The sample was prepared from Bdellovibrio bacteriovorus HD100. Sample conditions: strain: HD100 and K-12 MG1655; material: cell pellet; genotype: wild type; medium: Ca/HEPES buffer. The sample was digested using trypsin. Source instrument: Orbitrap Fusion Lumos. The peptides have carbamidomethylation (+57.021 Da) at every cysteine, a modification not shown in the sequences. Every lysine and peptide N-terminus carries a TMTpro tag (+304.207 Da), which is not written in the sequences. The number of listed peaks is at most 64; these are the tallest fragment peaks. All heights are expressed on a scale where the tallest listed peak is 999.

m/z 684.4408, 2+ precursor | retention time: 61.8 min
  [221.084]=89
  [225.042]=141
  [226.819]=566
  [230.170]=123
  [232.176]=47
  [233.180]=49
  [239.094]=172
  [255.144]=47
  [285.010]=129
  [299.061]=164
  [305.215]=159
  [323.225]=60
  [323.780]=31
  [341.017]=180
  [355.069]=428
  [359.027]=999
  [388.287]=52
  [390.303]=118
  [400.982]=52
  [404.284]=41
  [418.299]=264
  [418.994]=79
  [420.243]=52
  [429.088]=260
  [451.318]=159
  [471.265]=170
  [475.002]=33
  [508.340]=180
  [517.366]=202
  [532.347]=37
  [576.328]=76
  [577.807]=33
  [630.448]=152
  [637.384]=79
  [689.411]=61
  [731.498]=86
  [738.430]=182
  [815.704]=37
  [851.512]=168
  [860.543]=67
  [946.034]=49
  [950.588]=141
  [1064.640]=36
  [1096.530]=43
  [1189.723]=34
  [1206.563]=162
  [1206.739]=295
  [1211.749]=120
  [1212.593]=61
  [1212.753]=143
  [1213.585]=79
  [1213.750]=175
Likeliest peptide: IVITEGK [high, 99%]
Modified residues: only the fixed ones
Elemental formula: C50[13C]14H112N10[15N]4O17
Calculated monoisotopic mass: 1366.8681 Da
Explained intensity: 27%
Cleavages seen: 6 of 6
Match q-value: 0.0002
Protein's organism: Bdellovibrio bacteriovorus
Observed mass: 1366.867 Da
Stretches of unproven order: none
What each peak is: 451.318 y1, 508.340 y2, 637.384 y3, 738.430 y4, 851.512 y5, 950.588 y6, 418.299 b1, 517.366 b2, 630.448 b3, 731.498 b4, 860.543 b5, 390.303 a1, 305.215 cleaved tag